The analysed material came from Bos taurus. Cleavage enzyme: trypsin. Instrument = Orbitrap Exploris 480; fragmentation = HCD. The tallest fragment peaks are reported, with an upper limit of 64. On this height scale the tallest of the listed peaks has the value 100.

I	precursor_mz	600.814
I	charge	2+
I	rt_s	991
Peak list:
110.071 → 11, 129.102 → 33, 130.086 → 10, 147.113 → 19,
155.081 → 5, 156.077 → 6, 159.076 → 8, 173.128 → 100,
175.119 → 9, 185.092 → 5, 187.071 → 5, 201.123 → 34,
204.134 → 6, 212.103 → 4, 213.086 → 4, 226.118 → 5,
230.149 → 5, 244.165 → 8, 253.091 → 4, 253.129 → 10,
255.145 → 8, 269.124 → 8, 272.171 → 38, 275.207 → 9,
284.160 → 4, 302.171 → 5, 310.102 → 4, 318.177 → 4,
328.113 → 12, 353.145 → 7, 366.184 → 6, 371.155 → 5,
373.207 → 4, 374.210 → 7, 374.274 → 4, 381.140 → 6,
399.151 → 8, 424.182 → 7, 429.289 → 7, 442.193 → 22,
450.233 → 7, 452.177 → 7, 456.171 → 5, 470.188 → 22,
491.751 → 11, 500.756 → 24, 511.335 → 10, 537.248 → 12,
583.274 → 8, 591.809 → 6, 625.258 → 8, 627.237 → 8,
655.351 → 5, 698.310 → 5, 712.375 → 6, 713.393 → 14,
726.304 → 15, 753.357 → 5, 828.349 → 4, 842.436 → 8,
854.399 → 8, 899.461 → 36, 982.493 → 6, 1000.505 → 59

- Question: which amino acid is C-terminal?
  Residue: lysine (K).

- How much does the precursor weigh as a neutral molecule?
  1199.613 Da, obtained as 2 × (m/z − 1.00728).

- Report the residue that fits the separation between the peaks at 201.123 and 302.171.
  The distance between the peaks is 101.048, which fits the residue mass of threonine (T), 101.048.

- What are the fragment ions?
  110.071,imm. H
129.102,y1-H2O
130.086,y1-NH3
147.113,y1
159.076,int TG
173.128,a2
187.071,int GE
201.123,b2
253.091,int DH
275.207,y2
284.160,b3-H2O
302.171,b3
374.274,y3
450.233,y8^2
491.751,y9-H2O^2
500.756,y9^2
511.335,y4
591.809,p-H2O^2
713.393,y6
842.436,y7
899.461,y8
982.493,y9-H2O
1000.505,y9

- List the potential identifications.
  1. SLTGESDHVKK, probability 99%

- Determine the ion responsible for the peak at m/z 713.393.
  Peak m/z 713.393 -> y6: the last 6 residues (SDHVKK), charge 1+.